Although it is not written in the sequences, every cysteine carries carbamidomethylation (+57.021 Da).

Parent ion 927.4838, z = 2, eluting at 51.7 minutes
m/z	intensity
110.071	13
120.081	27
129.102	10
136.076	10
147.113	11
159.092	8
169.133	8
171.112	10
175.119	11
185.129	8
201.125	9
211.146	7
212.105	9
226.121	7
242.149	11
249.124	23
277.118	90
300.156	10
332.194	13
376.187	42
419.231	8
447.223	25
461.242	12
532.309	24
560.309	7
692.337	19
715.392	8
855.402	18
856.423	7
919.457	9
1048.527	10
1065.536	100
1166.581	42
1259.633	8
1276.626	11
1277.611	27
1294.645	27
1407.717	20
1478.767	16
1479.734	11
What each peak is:
147.113 y1
332.194 y3
532.309 y5
692.337 y6
855.402 y7
1065.536 y9
1166.581 y10
1294.645 y11
1407.717 y12
1478.767 y13
277.118 b2
376.187 b3
447.223 b4
560.309 b5
129.102 y1-H2O
201.125 y2-NH3
1276.626 y11-H2O
1277.611 y11-NH3
249.124 a2
419.231 a4
171.112 int VA
185.129 int AL
242.149 int LQ
300.156 int EVA
120.081 immonium F
136.076 immonium Y
Possible identities: {"FEVALQTPLYCSLNAK": "90%"}
Mods: only the fixed ones
Matched intensity: 83%
Cleavages seen: 11 of 15
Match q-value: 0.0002
Species: Bos taurus
Neutral mass: 1852.953 Da
Stretches of unproven order: F1-E2, P8-L9, S12-L13, N14-A15

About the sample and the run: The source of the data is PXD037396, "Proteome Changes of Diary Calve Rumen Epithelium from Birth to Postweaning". Taxonomy: Bos taurus. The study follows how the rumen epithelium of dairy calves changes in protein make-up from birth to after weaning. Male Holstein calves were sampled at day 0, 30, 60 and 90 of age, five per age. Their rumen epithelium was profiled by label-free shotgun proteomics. Experimental condition: strain: Holstein; material: rumen epithelium. The peptides result from digestion with trypsin. For these measurements the instrument was Q Exactive HF and fragmentation was done by HCD.